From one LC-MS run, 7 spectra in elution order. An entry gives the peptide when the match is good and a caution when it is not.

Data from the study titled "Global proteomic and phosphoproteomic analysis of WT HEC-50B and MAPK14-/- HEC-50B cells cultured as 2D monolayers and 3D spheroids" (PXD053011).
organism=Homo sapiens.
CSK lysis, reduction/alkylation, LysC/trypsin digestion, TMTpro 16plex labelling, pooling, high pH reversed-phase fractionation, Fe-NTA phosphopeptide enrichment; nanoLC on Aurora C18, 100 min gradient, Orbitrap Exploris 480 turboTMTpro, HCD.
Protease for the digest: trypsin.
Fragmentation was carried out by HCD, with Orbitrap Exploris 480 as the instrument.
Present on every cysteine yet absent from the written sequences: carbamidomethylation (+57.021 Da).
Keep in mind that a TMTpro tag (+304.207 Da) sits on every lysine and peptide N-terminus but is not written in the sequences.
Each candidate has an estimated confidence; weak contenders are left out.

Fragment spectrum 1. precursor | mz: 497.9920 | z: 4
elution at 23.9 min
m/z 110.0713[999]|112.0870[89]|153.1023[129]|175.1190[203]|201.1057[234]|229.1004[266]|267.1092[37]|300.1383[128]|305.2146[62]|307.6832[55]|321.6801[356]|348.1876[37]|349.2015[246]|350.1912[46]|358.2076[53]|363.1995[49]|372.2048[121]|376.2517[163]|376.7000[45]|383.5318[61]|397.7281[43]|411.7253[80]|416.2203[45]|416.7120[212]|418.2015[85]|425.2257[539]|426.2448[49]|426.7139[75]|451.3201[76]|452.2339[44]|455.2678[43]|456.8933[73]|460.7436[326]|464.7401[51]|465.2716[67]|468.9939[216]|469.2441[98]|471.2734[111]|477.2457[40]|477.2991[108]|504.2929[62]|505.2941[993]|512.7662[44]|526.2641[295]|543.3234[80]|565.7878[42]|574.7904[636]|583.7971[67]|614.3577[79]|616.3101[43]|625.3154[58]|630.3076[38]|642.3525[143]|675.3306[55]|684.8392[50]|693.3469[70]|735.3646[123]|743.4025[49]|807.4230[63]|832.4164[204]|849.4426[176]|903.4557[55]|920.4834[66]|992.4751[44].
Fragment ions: 175.1190 y1, 376.2517 b1, 505.2941 b2, 642.3525 b3, 321.6801 b3++, 743.4025 b4, 372.2048 b4++, 348.1876 y6-H3PO4++, 376.7000 y7-H3PO4++, 849.4426 y8-H3PO4, 425.2257 y8-H3PO4++, 920.4834 y9-H3PO4, 460.7436 y9-H3PO4++, 526.2641 y10-H3PO4++, 574.7904 y11-H3PO4++, 625.3154 y12-H3PO4++, 363.1995 b4-H2O++, 411.7253 b5-H2O++, 477.2457 b6-H2O++, 512.7662 b7-H2O++, 477.2991 a2, 614.3577 a3, 201.1057 PM-CO internal, 229.1004 PM internal, 267.1092 EH internal, 300.1383 PMA internal, 110.0713 immonium H, 112.0870 immonium R-NH3, 305.2146 whole tag
Rank 1: AEHTPMAPGGS[Phospho]THRR
Est. probability: 70%
Other possibilities: AEHTPMAPGGST[Phospho]HRR [25%]
Protein match: ARF GTPase-activating protein GIT1 (GIT1, Q9Y2X7)
Neutral mass: 1987.939 Da

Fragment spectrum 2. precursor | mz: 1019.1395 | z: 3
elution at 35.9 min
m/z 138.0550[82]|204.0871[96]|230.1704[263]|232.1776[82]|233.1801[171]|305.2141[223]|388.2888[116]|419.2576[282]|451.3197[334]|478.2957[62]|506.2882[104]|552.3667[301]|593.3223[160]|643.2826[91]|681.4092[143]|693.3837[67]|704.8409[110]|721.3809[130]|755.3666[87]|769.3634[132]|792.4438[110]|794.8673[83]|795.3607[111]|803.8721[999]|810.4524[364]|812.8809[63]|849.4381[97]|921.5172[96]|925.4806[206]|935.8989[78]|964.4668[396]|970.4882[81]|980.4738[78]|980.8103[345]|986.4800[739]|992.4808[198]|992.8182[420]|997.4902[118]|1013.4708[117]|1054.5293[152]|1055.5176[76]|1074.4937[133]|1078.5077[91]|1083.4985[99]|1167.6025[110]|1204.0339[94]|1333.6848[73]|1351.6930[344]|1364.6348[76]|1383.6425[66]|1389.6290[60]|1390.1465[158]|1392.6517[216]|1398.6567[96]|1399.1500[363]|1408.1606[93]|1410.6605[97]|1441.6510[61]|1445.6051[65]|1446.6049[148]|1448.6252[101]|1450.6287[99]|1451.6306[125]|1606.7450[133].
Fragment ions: 451.3197 y1, 552.3667 y2, 681.4092 y3, 810.4524 y4, 925.4806 y5, 1054.5293 y6, 1167.6025 y7, 1351.6930 y9, 419.2576 b1, 506.2882 b2, 593.3223 b3, 721.3809 b4, 849.4381 b5, 964.4668 b6, 1078.5077 b7, 704.8409 b10++, 769.3634 b11++, 792.4438 y4-H2O, 1333.6848 y9-H2O, 997.4902 y15-H3PO4++, 1606.7450 b12-H3PO4, 803.8721 b12-H3PO4++, 935.8989 b14-H2O++, 1074.4937 b17-H3PO4++, 478.2957 a2, 693.3837 a4, 986.4800 prec-H3PO4+++, 1013.4708 prec-NH3+++, 305.2141 whole tag
Rank 1: NSSQQDNSSRES[Phospho]PSLEDEETK
Est. probability: 98%
Modifications: phosphorylation on S12
Molecular formula: C107[13C]14H198N31[15N]4O54P
Protein match: Remodeling and spacing factor 1 (RSF1, Q96T23)
Neutral mass: 3054.397 Da

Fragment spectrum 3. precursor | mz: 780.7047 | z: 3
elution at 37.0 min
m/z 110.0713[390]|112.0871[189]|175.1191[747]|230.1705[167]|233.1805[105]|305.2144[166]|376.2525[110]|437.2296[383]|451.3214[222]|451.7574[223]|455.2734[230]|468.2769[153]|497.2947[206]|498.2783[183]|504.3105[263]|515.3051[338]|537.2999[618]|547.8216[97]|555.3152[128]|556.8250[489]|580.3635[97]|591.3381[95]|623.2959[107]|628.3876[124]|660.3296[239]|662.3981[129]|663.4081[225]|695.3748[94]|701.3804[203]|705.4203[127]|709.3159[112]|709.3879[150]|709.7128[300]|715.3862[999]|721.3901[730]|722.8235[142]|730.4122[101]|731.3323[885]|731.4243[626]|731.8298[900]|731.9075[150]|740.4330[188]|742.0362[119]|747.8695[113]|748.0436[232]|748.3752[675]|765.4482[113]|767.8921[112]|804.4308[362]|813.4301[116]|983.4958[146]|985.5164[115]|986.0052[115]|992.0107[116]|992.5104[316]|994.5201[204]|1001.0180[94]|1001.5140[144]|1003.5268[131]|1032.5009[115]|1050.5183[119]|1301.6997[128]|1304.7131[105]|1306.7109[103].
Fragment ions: 175.1191 y1, 515.3051 y4, 628.3876 y5, 765.4482 y6, 451.7574 y7++, 556.8250 y9++, 468.2769 b1, 497.2947 y4-H2O, 498.2783 y4-NH3, 547.8216 y9-H2O++, 591.3381 y10-H3PO4++, 804.4308 y14-H3PO4++, 537.2999 b2-H3PO4, 721.3901 b4-H3PO4, 748.0436 prec-H3PO4+++, 110.0713 immonium H, 112.0871 immonium R-NH3, 305.2144 whole tag
Rank 1: YS[Phospho]PSQNS[Phospho]PIHHIPSRR
Est. probability: 80%
Other possibilities: YSPS[Phospho]QNS[Phospho]PIHHIPSRR [15%]
Protein match: Bcl-2-associated transcription factor 1 (BCLAF1, Q9NYF8)
Neutral mass: 2339.092 Da

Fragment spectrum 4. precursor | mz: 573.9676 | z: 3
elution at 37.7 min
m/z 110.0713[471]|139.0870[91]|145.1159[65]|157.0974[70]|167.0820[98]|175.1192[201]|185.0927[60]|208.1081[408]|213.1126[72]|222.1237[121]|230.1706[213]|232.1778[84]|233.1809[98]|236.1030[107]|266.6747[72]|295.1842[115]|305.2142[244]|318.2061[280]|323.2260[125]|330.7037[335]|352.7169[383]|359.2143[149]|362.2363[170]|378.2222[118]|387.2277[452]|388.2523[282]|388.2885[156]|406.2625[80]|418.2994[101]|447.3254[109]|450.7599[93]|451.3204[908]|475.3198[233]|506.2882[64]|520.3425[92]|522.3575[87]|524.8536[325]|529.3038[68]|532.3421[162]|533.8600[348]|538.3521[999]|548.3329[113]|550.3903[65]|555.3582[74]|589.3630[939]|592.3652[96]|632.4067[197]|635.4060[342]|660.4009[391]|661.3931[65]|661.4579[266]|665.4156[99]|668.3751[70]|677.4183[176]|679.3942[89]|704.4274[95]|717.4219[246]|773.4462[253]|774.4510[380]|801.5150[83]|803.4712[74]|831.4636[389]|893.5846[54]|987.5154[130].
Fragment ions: 451.3204 y1, 538.3521 y2, 635.4060 y3, 318.2061 y3++, 362.2363 b1, 475.3198 b2, 532.3421 b3, 589.3630 b4, 660.4009 b5, 717.4219 b6, 774.4510 b7, 831.4636 b8, 520.3425 y2-H2O, 704.4274 y4-H3PO4, 352.7169 y4-H3PO4++, 987.5154 b10-H3PO4, 447.3254 a2, 632.4067 a5, 803.4712 a8, 157.0974 PS-CO internal, 167.0820 PS-H2O internal, 185.0927 PS internal, 305.2142 whole tag
Rank 1: GLGGAGGGSS[Phospho]PSK
Est. probability: 95%
Modifications: phosphorylation on S10
Molecular formula: C57[13C]14H121N16[15N]4O26P
Protein match: KICSTOR complex protein SZT2 (SZT2, Q5T011)
Neutral mass: 1718.881 Da

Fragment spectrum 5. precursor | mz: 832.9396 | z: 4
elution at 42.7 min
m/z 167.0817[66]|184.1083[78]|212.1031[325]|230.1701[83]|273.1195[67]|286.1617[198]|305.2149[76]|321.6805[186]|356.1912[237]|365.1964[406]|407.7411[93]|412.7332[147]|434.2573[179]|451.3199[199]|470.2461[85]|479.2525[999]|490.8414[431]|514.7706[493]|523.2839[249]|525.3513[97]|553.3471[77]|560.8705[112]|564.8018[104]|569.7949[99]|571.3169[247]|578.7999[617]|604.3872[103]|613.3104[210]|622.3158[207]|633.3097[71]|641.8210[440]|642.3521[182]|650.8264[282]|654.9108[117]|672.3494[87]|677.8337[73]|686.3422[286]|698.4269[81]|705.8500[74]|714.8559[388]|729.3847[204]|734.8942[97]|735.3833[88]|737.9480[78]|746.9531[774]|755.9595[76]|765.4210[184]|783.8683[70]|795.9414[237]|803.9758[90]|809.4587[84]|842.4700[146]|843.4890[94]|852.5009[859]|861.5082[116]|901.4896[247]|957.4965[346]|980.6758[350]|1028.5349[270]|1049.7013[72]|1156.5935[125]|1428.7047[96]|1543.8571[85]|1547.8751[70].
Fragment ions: 451.3199 y1, 980.6758 y3, 490.8414 y3++, 795.9414 y9++, 901.4896 y11++, 434.2573 b1, 571.3169 b2, 286.1617 b2++, 642.3521 b3, 321.6805 b3++, 729.3847 b4, 365.1964 b4++, 842.4700 b5, 957.4965 b6, 479.2525 b6++, 1028.5349 b7, 514.7706 b7++, 1156.5935 b8, 578.7999 b8++, 622.3158 b9++, 650.8264 b10++, 686.3422 b11++, 1428.7047 b12, 714.8559 b12++, 1049.7013 y4-H3PO4, 525.3513 y4-H3PO4++, 560.8705 y5-H3PO4++, 604.3872 y6-H3PO4++, 654.9108 y7-H3PO4++, 698.4269 y8-H3PO4++, 746.9531 y9-H3PO4++, 803.9758 y10-H3PO4++, 852.5009 y11-H3PO4++, 356.1912 b4-H2O++, 412.7332 b5-H2O++, 470.2461 b6-H2O++, 569.7949 b8-H2O++, 613.3104 b9-H2O++, 641.8210 b10-H2O++, 677.8337 b11-NH3++, 705.8500 b12-H2O++, 184.1083 PN-CO internal, 212.1031 PN internal, 273.1195 QSG internal, 305.2149 whole tag
Rank 1: EHASIDAQSGAGVPNPSTSAS[Phospho]PKK
Est. probability: 99%
Modifications: phosphorylation on S21
Molecular formula: C121[13C]21H234N33[15N]6O49P
Protein match: NAD-dependent protein deacetylase sirtuin-2 (SIRT2, Q8IXJ6)
Neutral mass: 3327.729 Da

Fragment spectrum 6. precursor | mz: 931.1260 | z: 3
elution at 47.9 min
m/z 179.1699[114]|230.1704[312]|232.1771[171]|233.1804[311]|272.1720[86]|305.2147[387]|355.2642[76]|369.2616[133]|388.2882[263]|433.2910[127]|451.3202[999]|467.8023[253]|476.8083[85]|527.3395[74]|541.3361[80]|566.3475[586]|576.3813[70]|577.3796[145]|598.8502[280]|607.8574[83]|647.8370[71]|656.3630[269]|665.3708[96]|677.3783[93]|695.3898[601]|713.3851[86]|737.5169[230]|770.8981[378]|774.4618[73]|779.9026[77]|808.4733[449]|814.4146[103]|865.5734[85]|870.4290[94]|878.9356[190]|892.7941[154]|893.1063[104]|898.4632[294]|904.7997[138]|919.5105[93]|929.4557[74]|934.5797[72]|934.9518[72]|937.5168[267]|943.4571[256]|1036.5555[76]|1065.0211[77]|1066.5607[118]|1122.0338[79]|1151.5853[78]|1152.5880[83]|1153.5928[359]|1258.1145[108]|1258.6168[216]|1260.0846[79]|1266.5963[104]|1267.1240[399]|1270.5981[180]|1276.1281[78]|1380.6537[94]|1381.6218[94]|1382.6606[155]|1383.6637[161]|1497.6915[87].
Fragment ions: 451.3202 y1, 566.3475 y2, 695.3898 y3, 808.4733 y4, 937.5168 y5, 1066.5607 y6, 1153.5928 y7, 1382.6606 y9, 1497.6915 y10, 737.5169 b1, 369.2616 b1++, 865.5734 b2, 433.2910 b2++, 647.8370 b5++, 677.3783 y3-H2O, 919.5105 y5-H2O, 467.8023 b3-H3PO4++, 541.3361 b4-H3PO4++, 598.8502 b5-H3PO4++, 656.3630 b6-H3PO4++, 713.3851 b7-H3PO4++, 770.8981 b8-H3PO4++, 814.4146 b9-H3PO4++, 878.9356 b10-H3PO4++, 943.4571 b11-H3PO4++, 1122.0338 b14-H3PO4++, 898.4632 prec-H3PO4+++, 305.2147 whole tag, 1383.6637 y9 isotope
Rank 1: KQS[Phospho]FDDNDSEELEDK
Est. probability: 99%
Modifications: phosphorylation on S3
Molecular formula: C97[13C]21H187N22[15N]6O46P
Protein match: Eukaryotic translation initiation factor 5B (EIF5B, O60841)
Neutral mass: 2790.356 Da

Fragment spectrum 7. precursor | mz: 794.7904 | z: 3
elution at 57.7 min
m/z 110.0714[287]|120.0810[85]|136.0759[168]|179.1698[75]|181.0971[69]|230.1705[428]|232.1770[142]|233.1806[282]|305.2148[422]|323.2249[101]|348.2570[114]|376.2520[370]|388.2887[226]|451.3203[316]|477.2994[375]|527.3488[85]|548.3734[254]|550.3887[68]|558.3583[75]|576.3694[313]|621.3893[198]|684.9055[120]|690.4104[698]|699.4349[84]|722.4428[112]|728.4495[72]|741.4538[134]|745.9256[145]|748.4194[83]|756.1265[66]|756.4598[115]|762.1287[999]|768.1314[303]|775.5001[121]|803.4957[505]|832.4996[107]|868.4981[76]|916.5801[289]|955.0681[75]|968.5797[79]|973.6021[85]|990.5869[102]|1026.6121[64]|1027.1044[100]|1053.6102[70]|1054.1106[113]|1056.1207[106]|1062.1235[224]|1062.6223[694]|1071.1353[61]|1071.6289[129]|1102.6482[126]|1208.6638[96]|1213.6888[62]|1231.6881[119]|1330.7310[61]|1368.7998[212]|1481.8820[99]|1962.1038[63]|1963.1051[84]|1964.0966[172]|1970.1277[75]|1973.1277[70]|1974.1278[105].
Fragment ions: 376.2520 b1, 477.2994 b2, 576.3694 b3, 690.4104 b4, 803.4957 b5, 916.5801 b6, 973.6021 b7, 1102.6482 b8, 1231.6881 b9, 832.4996 b10++, 621.3893 y3-H3PO4, 527.3488 y4-H3PO4++, 1368.7998 y7-H3PO4, 684.9055 y7-H3PO4++, 1481.8820 y8-H3PO4, 955.0681 y12-H3PO4++, 558.3583 b3-H2O, 348.2570 a1, 548.3734 a3, 775.5001 a5, 762.1287 prec-H3PO4+++, 748.4194 GEEK internal, 305.2148 whole tag
Rank 1: ATVNLLGEEKKS[Phospho]T
Est. probability: 95%
Modifications: phosphorylation on S12
Molecular formula: C83[13C]21H180N19[15N]6O34P
Protein match: Receptor expression-enhancing protein 5 (REEP5, Q00765)
Neutral mass: 2381.349 Da